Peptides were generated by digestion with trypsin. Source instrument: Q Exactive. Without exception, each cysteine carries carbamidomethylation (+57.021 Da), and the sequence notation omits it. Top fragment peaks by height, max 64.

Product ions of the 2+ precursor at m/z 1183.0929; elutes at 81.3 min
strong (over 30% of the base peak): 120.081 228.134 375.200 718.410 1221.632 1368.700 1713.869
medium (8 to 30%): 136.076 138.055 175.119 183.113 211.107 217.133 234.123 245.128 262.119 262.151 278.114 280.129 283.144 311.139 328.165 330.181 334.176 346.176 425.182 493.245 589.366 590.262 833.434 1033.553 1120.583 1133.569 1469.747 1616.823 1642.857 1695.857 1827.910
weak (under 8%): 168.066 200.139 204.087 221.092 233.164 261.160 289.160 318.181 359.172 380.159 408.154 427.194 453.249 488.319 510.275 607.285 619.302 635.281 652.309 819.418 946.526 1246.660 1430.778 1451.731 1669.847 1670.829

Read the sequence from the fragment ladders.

Charge 2+ and m/z 1183.0929 put the neutral mass of the precursor at 2364.171 Da.

y series, reading in from the C-terminus, initial value water plus a proton (19.018):
y1 175.119: +156.101 = R
y2 262.151: +87.032 = S
y4 488.319: +226.168 = a gap consistent with L/I + L/I
y5 589.366: +101.047 = T
y6 718.410: +129.044 = E
y7 833.434: +115.024 = D
y8 946.526: +113.092 = L/I
y9 1033.553: +87.027 = S
y10 1120.583: +87.030 = S
y11 1221.632: +101.049 = T
y12 1368.700: +147.068 = F
y13 1469.747: +101.047 = T
y14 1616.823: +147.076 = F
y15 1713.869: +97.046 = P
y16 1827.910: +114.041 = N
From: last y ion; to: whole peptide (MH+); difference: 537.27 = a gap (residues unknown)

b ladder from the N-terminus, baseline proton = 1.007:
b2 228.134: +227.127 = tentatively A + R, or L/I + N, or Q + V, order unknown
b3 375.200: +147.066 = F
b5 652.309: +277.109 = tentatively N + Y, order unknown

b 375.200 plus y 1827.910 differs from the neutral mass plus two protons by 163.08 = Y

Combined: [227.127]FYNPFTFTSSLDET[226.168]SR. These steps give only the mass of each gap. Leu and Ile weigh the same, so both are written L.

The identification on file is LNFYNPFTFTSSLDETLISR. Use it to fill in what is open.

LN weighs 227.127, for the gap of 227.127.
LI weighs 226.168, for the gap of 226.168.
Calculated mass 2364.164 Da; observed 2364.171 Da.

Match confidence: 0.99
Ions assigned:
120.08  imm F
136.08  imm Y
175.12  y1
200.14  a2
211.11  b2-NH3
228.13  b2
234.12  internal NF-CO
245.13  y2-NH3
262.12  internal NF
262.15  y2
278.11  internal YN
283.14  internal FY-CO
311.14  internal FY
328.17  internal PFT-H2O
346.18  internal PFT
359.17  internal NPF
375.20  b3
425.18  internal NFY
488.32  y4
493.25  internal PFTF
589.37  y5
635.28  b5-NH3
652.31  b5
718.41  y6
833.43  y7
946.53  y8
1033.55  y9
1120.58  y10
1221.63  y11
1368.70  y12
1451.73  y13-H2O
1469.75  y13
1616.82  y14
1695.86  y15-H2O
1713.87  y15
1827.91  y16